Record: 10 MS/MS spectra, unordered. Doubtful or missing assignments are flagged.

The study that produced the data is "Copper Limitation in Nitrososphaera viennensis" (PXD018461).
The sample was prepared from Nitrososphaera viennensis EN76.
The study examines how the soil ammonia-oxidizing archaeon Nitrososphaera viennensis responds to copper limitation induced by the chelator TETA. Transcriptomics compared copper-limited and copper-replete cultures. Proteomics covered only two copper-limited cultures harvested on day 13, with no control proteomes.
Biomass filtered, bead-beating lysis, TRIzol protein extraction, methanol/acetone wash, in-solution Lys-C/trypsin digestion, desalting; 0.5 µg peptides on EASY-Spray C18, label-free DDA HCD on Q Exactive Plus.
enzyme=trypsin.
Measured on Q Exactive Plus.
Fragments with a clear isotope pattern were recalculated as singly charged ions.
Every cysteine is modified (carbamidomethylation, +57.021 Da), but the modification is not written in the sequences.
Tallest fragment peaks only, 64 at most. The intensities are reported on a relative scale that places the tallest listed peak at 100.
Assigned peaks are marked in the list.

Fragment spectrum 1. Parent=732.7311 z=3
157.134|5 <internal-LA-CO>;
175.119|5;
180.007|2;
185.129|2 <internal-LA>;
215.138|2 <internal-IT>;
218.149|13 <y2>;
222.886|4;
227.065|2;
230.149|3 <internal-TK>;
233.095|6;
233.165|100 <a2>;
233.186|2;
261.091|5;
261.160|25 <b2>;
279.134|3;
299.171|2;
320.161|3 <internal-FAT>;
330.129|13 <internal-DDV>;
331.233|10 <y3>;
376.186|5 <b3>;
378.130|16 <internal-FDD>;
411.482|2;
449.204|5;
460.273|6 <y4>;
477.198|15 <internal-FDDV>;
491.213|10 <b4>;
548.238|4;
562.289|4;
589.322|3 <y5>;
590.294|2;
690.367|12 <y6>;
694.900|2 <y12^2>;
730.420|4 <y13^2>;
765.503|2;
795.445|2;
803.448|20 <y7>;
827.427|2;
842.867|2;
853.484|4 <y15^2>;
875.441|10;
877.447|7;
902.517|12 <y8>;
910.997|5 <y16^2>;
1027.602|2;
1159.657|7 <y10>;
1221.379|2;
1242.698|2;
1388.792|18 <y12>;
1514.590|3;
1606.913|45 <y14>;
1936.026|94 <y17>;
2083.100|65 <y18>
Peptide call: IFDDVFATKEKVITEELAK - 0.99

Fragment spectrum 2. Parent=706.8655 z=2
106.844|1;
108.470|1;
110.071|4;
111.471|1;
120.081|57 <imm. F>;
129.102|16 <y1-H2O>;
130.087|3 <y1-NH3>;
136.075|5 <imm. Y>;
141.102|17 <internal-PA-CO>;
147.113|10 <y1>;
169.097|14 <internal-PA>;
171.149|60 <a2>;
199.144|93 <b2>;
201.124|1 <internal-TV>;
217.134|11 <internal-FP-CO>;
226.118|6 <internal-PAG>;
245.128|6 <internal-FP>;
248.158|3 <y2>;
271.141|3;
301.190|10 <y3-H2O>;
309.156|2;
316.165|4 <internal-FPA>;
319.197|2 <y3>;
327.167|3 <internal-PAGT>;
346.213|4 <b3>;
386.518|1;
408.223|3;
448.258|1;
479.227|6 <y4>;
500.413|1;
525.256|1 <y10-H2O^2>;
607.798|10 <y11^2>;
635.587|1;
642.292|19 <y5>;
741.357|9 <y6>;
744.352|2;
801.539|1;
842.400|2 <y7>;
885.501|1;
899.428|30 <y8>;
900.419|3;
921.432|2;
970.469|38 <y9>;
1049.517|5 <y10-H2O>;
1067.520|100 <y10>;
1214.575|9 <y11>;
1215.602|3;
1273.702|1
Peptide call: VVFPAGTVYCATK - 0.99

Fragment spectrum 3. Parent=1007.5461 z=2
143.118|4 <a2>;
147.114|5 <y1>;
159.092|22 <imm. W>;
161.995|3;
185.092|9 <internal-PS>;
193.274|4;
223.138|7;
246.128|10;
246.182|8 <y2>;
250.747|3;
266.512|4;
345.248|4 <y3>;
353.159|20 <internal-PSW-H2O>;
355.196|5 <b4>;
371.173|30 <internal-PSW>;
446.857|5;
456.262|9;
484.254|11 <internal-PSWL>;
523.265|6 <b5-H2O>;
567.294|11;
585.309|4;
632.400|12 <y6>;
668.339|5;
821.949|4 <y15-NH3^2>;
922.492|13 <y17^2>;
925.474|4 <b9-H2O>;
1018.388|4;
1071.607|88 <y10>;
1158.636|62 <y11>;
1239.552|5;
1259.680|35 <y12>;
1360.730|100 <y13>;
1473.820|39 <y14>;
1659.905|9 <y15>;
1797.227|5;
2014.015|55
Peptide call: VAPSWLTTSPDQVSSLVVK - 0.99

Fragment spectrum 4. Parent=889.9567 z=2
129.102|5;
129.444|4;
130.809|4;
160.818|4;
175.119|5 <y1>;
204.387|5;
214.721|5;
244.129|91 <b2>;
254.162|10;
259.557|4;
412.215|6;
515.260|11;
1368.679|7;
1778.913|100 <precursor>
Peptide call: KDAEAWFIEKSGELR - 0.60

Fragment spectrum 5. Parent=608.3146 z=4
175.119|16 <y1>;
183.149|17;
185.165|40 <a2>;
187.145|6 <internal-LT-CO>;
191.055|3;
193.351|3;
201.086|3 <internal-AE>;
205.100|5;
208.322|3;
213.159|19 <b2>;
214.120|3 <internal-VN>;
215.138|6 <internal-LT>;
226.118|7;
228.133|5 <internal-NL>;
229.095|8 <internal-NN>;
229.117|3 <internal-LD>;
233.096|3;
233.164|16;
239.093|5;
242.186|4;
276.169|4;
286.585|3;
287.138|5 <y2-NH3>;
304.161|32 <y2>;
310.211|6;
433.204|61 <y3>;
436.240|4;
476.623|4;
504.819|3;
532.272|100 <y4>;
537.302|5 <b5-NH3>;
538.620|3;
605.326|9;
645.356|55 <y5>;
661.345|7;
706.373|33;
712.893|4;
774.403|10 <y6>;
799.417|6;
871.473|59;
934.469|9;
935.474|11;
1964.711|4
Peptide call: IVNNLDDLTSKDLGSAELVEER - 0.90

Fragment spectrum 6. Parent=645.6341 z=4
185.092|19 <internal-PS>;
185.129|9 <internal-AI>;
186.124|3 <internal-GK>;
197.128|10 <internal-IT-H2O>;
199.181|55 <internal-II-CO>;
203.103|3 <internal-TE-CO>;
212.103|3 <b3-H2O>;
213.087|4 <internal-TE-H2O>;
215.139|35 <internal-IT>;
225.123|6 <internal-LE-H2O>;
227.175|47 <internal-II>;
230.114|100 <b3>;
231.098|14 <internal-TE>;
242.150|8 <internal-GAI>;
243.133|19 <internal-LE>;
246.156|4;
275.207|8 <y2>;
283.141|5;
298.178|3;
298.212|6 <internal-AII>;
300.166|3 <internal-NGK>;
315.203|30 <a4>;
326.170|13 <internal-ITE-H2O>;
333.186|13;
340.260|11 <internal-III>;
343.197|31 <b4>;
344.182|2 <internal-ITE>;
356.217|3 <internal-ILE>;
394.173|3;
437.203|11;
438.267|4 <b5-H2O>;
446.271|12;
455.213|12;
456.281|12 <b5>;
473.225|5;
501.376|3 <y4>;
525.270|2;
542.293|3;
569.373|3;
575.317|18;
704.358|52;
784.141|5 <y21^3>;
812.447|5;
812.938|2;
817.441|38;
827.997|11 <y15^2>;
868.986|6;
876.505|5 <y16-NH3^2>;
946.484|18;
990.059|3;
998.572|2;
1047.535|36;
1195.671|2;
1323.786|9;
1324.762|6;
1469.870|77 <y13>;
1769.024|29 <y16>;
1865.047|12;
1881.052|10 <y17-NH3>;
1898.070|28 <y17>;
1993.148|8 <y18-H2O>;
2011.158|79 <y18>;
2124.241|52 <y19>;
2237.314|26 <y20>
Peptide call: TGAIIILENGKPSGIITERDILKK - 0.90

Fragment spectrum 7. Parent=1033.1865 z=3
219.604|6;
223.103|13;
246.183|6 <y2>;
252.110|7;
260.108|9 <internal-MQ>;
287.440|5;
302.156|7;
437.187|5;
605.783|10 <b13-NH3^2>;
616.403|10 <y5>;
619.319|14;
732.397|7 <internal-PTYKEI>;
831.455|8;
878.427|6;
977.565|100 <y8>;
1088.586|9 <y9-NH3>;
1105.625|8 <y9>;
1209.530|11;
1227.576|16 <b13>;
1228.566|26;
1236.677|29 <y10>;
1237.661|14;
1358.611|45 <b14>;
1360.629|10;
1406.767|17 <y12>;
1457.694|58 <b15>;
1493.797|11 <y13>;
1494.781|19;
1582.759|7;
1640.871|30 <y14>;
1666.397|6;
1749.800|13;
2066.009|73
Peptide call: RIGFGSYGSGSSAMVFSGIMQPTYKEIVK - 0.90

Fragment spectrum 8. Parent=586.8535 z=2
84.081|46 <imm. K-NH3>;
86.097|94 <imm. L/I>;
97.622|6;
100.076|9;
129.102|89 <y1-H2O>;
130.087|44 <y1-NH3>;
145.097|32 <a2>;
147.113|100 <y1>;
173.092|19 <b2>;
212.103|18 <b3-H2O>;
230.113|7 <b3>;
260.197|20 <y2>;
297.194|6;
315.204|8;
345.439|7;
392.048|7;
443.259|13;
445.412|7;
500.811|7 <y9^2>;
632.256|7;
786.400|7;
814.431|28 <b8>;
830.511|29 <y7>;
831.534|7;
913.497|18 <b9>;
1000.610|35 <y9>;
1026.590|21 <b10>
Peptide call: ATGLSIRDVIK - 0.99

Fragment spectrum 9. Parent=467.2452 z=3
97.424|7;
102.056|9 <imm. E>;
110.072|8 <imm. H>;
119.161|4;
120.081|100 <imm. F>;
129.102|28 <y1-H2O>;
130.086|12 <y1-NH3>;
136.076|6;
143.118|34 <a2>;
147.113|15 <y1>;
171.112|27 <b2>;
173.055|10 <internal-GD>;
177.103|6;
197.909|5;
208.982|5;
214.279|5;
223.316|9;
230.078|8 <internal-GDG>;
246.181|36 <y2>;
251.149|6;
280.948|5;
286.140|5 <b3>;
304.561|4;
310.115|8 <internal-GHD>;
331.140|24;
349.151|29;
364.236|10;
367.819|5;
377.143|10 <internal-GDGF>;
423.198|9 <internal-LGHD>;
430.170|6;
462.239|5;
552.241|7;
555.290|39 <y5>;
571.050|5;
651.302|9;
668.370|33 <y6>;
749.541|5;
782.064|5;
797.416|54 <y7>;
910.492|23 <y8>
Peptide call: LGDGFIELGHDVK - 0.99

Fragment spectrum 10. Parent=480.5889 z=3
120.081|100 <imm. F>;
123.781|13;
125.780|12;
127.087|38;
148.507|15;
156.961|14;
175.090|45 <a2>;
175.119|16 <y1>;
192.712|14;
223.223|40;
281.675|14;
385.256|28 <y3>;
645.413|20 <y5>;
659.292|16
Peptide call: AMFSIMNFLLPR - 0.90